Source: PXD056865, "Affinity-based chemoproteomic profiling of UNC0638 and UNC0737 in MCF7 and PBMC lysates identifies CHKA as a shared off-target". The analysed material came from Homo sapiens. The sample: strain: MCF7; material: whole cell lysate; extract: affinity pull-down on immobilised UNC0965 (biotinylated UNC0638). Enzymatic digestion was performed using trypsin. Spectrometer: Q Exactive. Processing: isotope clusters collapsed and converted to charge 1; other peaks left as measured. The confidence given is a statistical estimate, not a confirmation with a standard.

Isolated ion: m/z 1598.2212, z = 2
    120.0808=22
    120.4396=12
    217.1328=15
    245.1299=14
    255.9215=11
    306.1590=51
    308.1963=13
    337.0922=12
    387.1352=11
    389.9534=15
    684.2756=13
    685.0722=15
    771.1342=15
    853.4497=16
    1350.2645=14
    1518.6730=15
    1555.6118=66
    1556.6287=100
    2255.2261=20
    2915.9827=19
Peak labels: 120.0808: imm F; 217.1328: a2; 245.1299: b2; 306.1590: y2; 308.1963: internal-PPL; 853.4497: b10; 1555.6118: y15
Top candidate: FPPLGGGGGIGYEANPGVPPATMSGSMMGSDMR 60%
Measured neutral mass: 3194.428 Da